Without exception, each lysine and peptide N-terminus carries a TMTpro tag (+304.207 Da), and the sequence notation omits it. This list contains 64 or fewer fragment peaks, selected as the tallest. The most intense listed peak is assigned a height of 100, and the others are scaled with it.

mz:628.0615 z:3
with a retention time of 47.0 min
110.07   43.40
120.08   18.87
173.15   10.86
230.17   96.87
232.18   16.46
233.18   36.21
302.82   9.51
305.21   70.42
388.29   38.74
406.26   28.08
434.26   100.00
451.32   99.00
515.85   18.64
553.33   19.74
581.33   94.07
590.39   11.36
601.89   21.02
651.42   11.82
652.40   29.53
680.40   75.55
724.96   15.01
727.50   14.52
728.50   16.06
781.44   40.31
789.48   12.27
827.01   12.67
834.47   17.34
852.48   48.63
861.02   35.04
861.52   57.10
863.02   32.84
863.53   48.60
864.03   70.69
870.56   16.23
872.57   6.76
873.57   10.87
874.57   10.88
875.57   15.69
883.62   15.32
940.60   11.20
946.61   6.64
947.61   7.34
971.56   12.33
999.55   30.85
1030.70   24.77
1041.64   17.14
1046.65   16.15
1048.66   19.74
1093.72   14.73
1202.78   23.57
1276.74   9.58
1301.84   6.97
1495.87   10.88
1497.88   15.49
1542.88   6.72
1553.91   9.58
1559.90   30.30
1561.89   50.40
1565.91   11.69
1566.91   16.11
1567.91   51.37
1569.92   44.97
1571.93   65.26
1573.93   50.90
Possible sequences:
1. EFVTAFKK [99%]
Modifications: only the fixed ones | Formula: C71[13C]21H147N13[15N]6O21 | Calculated monoisotopic mass: 1881.1546 Da | Mass error: +4.3 ppm | Intensity explained: 43% | Bond coverage: 7 of 7 | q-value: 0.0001 | From protein: Protein disulfide-isomerase A4 (Pdia4, P08003) | Position in protein: 493-500 | Organism: Mus musculus | Order not shown by the fragments: none
Labelled peaks:
* 120.08 = imm F
* 305.21 = tag ion
* 406.26 = a1
* 434.26 = b1
* 451.32 = y1
* 515.85 = y3++
* 553.33 = a2
* 581.33 = b2
* 601.89 = y5++
* 651.42 = y6++
* 652.40 = a3
* 680.40 = b3
* 724.96 = y7++
* 781.44 = b4
* 834.47 = b5-H2O
* 852.48 = b5
* 883.62 = y2
* 971.56 = a6
* 999.55 = b6
* 1030.70 = y3
* 1202.78 = y5
* 1301.84 = y6

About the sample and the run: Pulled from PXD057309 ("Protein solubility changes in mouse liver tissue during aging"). The sample was taken from Mus musculus. Sample details: run type: fraction series; material: liver; fraction: 15. Digested with trypsin. Mass spectrometer Orbitrap Exploris 480, fragmentation HCD.